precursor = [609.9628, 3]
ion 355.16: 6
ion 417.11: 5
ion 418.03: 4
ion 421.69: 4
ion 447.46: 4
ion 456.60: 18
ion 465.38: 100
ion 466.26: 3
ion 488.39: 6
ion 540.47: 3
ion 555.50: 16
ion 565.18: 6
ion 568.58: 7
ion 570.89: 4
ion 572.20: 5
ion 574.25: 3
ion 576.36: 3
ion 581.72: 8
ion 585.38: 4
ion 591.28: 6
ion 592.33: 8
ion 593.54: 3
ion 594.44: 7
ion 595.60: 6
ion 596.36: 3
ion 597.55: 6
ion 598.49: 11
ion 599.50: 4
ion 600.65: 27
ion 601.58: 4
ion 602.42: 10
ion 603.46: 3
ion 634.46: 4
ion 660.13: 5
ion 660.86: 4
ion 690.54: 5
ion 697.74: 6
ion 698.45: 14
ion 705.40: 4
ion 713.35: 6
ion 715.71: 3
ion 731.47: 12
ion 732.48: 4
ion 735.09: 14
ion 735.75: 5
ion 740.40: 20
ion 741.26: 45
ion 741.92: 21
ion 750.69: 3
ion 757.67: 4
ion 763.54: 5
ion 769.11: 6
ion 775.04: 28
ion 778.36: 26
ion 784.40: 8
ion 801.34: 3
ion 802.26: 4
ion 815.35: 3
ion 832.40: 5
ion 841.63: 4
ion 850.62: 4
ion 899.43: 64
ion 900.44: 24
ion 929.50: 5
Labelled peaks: y4+ = 488.39, y5+ = 602.42, y6+ = 731.47, y8+ = 929.50, y8++ = 465.38, y12++ = 705.40, b5+ = 713.35, b6+ = 784.40, b7+ = 899.43, y5-NH3+ = 585.38, y5+ isotope = 603.46, y6+ isotope = 732.48, b7+ isotope = 900.44
Best hit: FRDFFADPTENANRK
Estimated confidence: 99%
Error: -1.9 ppm
Intensity explained: 37%
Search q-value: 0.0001
Neutral mass: 1826.867 Da

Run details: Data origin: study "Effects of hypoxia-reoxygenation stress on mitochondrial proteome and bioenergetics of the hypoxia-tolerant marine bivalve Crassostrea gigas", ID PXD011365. Sampled organism(s): Magallana gigas. Proteins were subjected to digestion with trypsin. Expect fragment mass errors of up to 0.5 m/z.